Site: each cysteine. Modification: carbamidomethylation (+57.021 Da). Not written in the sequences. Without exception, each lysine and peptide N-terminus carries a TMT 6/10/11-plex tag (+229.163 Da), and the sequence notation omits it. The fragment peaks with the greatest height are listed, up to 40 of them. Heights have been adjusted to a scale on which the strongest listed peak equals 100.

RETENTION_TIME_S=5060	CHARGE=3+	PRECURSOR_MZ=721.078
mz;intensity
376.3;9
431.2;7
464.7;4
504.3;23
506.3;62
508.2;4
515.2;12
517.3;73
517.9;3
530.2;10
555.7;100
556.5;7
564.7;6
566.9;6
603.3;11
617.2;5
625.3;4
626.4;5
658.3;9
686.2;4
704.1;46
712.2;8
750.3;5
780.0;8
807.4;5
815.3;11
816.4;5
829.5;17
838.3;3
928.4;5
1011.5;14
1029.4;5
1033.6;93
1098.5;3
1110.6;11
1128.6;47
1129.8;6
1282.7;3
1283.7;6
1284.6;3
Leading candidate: VEVEEITVPEGFVQK
Posterior probability: 0.99
Modified residues: only the fixed ones
Elemental formula: C93[13C]8H163N19[15N]2O30
Cleavages seen: 10 of 14
Residues the ladder does not order: V1-E4, P9-E10
Identified fragments: y1+ 376.3; y2+ 504.3; b7-H2O++ 506.3; y7-H2O++ 508.2; b7++ 515.2; y7++ 517.3; b8-H2O++ 555.7; b8++ 564.7; y8++ 566.9; y3+ 603.3; y9++ 617.2; a4+ 658.3; b4+ 686.2; y4+ 750.3; b12++ 780.0; y5+ 807.4; b5+ 815.3; b5+ M+1 816.4; b13++ 829.5; b6+ 928.4; b7-H2O+ 1011.5; b7+ 1029.4; y7+ 1033.6; b8-H2O+ 1110.6; b8+ 1128.6; b8+ M+1 1129.8

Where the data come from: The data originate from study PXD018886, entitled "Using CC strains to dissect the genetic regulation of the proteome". This one is from Mus musculus. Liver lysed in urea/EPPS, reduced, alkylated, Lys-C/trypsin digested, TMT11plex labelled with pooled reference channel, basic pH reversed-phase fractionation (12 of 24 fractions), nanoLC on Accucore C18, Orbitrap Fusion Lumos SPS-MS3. Sample details: material: liver; strain: Collaborative Cross inbred strains (mixed); mixed: 10 Collaborative Cross mice of both sexes plus pooled reference channel. The proteins underwent trypsin digestion. Spectra were acquired by CID fragmentation; the instrument was Orbitrap Fusion Lumos. Fragments were measured at unit resolution, so match them within 0.5 m/z.